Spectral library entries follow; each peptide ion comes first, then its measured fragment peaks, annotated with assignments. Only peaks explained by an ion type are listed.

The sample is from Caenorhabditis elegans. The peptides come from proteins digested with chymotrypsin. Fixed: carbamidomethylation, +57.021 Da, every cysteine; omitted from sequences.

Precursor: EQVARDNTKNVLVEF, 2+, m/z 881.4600
Masse 166.087, Int. 0.06 [y1]
Masse 185.165, Int. 0.17 [int. VL-CO]
Masse 186.124, Int. 0.17 [int. NV-CO]
Masse 201.124, Int. 0.10 [int. VE-CO]
Masse 213.160, Int. 0.17 [int. VL]
Masse 214.119, Int. 0.18 [int. NV]
Masse 229.119, Int. 0.18 [int. VE]
Masse 240.098, Int. 0.26 [b2-H2O]
Masse 258.109, Int. 0.33 [b2]
Masse 277.119, Int. 0.28 [y2-H2O]
Masse 327.204, Int. 0.13 [int. NVL]
Masse 339.167, Int. 0.11 [b3-H2O]
Masse 357.178, Int. 0.06 [b3]
Masse 699.344, Int. 0.17 [b6]
Masse 795.377, Int. 0.10 [b7-H2O]
Masse 813.388, Int. 0.23 [b7]
Masse 896.426, Int. 0.34 [b8-H2O]
Masse 1024.520, Int. 0.19 [b9-H2O]
Masse 1042.530, Int. 0.51 [b9]
Masse 1128.579, Int. 0.06 [a10]
Masse 1138.565, Int. 0.67 [b10-H2O]
Masse 1156.575, Int. 1.00 [b10]
Masse 1227.649, Int. 0.70 [a11]
Masse 1237.633, Int. 0.22 [b11-H2O]
Masse 1255.644, Int. 0.60 [b11]
Masse 1340.732, Int. 0.52 [a12]
Masse 1350.716, Int. 0.08 [b12-H2O]
Masse 1368.727, Int. 0.25 [b12]
Conf.: 99%

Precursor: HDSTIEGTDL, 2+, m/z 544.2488
Masse 110.071, Int. 0.92 [Imm-H]
Masse 132.102, Int. 0.49 [y1]
Masse 229.119, Int. 0.36 [y2-H2O]
Masse 247.129, Int. 0.72 [y2]
Masse 253.093, Int. 1.00 [b2]
Masse 340.126, Int. 0.18 [b3]
Masse 423.163, Int. 0.63 [b4-H2O]
Masse 441.174, Int. 0.54 [b4]
Masse 526.264, Int. 0.28 [a5]
Masse 536.248, Int. 0.46 [b5-H2O]
Masse 554.258, Int. 0.62 [b5]
Masse 683.301, Int. 0.51 [b6]
Masse 722.312, Int. 0.13 [b7-H2O]
Masse 740.323, Int. 0.29 [b7]
Masse 956.397, Int. 0.20 [b9]
Conf.: 99%

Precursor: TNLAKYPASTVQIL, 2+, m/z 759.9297
Masse 132.102, Int. 0.18 [y1]
Masse 136.076, Int. 0.13 [Imm-Y]
Masse 198.088, Int. 0.11 [b2-H2O]
Masse 216.098, Int. 1.00 [b2]
Masse 245.186, Int. 0.28 [y2]
Masse 329.183, Int. 0.44 [b3]
Masse 383.194, Int. 0.20 [b4-NH3]
Masse 400.219, Int. 0.22 [b4]
Masse 416.215, Int. 0.22 [int. STVQ]
Masse 515.276, Int. 0.20 [b10-H2O++]
Masse 584.302, Int. 0.14 [int. PASTVQ]
Masse 673.365, Int. 0.15 [b6-H2O]
Masse 691.379, Int. 0.39 [b6]
Masse 859.465, Int. 0.19 [b8]
Masse 946.503, Int. 0.19 [b9]
Masse 1029.536, Int. 0.35 [b10-H2O]
Masse 1047.551, Int. 0.29 [b10]
Masse 1146.619, Int. 0.24 [b11]
Conf.: 99%

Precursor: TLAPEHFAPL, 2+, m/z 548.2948
Masse 110.071, Int. 0.04 [Imm-H]
Masse 120.080, Int. 0.04 [Imm-F]
Masse 185.129, Int. 0.02 [int. LA]
Masse 187.144, Int. 1.00 [a2]
Masse 215.139, Int. 0.43 [b2]
Masse 227.103, Int. 0.02 [int. PE]
Masse 229.155, Int. 0.44 [y2]
Masse 249.099, Int. 0.02 [int. EH-H2O]
Masse 257.140, Int. 0.02 [int. HF-CO]
Masse 267.109, Int. 0.04 [int. EH]
Masse 285.135, Int. 0.06 [int. HF]
Masse 286.176, Int. 0.04 [b3]
Masse 300.192, Int. 0.02 [y3]
Masse 346.151, Int. 0.02 [int. PEH-H2O]
Masse 356.172, Int. 0.06 [int. HFA]
Masse 364.162, Int. 0.13 [int. PEH]
Masse 396.167, Int. 0.02 [int. EHF-H2O]
Masse 405.712, Int. 0.02 [y7++]
Masse 414.178, Int. 0.03 [int. EHF]
Masse 435.199, Int. 0.05 [int. APEH]
Masse 485.215, Int. 0.03 [int. EHFA]
Masse 511.231, Int. 0.11 [int. PEHF]
Masse 582.268, Int. 0.42 [int. PEHFA]
Masse 584.320, Int. 0.03 [y5]
Masse 621.335, Int. 0.02 [a6]
Masse 649.333, Int. 0.02 [b6]
Masse 768.403, Int. 0.02 [a7]
Masse 778.387, Int. 0.02 [b7-H2O]
Masse 796.400, Int. 0.05 [b7]
Masse 810.415, Int. 0.07 [y7]
Masse 839.444, Int. 0.02 [a8]
Masse 867.436, Int. 0.05 [b8]
Masse 881.451, Int. 0.09 [y8]
Conf.: 99%

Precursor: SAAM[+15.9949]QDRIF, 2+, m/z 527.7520
Masse 120.081, Int. 0.36 [Imm-F]
Masse 131.082, Int. 0.60 [a2]
Masse 159.077, Int. 0.74 [b2]
Masse 166.086, Int. 0.44 [y1]
Masse 212.103, Int. 0.21 [b3-H2O]
Masse 230.114, Int. 0.45 [b3]
Masse 261.160, Int. 0.14 [y2-H2O]
Masse 435.272, Int. 0.32 [y3]
Masse 550.299, Int. 0.35 [y4]
Masse 661.332, Int. 0.30 [y5-NH3]
Masse 678.358, Int. 1.00 [y5]
Masse 712.339, Int. 0.14 [b7-CH4SO]
Masse 761.395, Int. 0.60 [y6-CH4SO]
Masse 776.337, Int. 0.12 [b7]
Masse 825.394, Int. 0.39 [y6]
Masse 832.432, Int. 0.98 [y7-CH4SO]
Masse 896.430, Int. 0.24 [y7]
Conf.: 99%